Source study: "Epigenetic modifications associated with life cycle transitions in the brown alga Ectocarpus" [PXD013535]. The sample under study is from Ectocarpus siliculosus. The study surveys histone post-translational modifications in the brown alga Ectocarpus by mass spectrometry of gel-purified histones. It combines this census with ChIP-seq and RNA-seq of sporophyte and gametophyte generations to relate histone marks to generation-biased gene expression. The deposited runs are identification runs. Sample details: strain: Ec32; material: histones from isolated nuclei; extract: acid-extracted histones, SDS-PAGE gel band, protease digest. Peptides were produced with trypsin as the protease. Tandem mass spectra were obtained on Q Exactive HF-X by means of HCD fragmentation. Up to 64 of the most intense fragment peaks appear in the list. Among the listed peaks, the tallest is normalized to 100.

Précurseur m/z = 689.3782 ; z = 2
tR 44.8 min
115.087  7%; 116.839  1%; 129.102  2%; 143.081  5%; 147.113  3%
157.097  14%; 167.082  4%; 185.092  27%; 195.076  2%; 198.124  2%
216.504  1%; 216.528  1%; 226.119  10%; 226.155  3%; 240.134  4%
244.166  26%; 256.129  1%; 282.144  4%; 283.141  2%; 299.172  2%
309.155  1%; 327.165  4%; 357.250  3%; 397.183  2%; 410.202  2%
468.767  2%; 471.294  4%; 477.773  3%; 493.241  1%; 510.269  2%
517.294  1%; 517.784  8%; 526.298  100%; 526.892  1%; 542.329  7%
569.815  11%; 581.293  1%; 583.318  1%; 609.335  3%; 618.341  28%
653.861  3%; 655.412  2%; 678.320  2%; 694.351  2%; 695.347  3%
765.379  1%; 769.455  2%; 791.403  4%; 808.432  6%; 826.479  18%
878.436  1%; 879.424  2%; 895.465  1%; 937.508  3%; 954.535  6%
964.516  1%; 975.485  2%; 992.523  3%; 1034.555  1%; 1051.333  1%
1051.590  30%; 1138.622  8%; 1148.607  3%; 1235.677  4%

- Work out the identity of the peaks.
  y1 +K (147.113), y2 +P (244.166), y3 +L (357.250), y4 +N (471.294), y5 +A (542.329), y6 +I (655.412), y7 +N (769.455), y8 +G (826.479), y9 +Q (954.535), y9++ (477.773), y10 +P (1051.590), y10++ (526.298), y11 +S (1138.622), y11++ (569.815), y12 +P (1235.677), y12++ (618.341), y13++ +A (653.861), b2 +AA (143.081), b3 +P (240.134), b4 +S (327.165), y1-H2O (129.102), y2-H2O (226.155), y9-NH3 (937.508), y10-NH3 (1034.555), y10-NH3++ (517.784), y12-H2O++ (609.335), b4-H2O (309.155), a2 (115.087), a4 (299.172), int. PS-CO (157.097), int. PS-H2O (167.082), int. PS (185.092), int. PQ-CO (198.124), int. PQ (226.119), int. APS (256.129), int. PSP (282.144), int. PQG (283.141), int. PQGN (397.183), int. PSPQ (410.202), int. PQGNI (510.269)

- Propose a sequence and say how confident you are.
  AAPSPQGNIANLPK
Conf.: 0.99

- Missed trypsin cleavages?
  No missed cleavages.

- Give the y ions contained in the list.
  y1, y2, y3, y4, y5, y6, y7, y8, y9, y10, y11, y12 and y13.

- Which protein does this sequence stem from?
  Uncharacterized protein (Esi_0012_0107, D8LDI8), residues 281 to 294.

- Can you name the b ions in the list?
  b2, b3 and b4.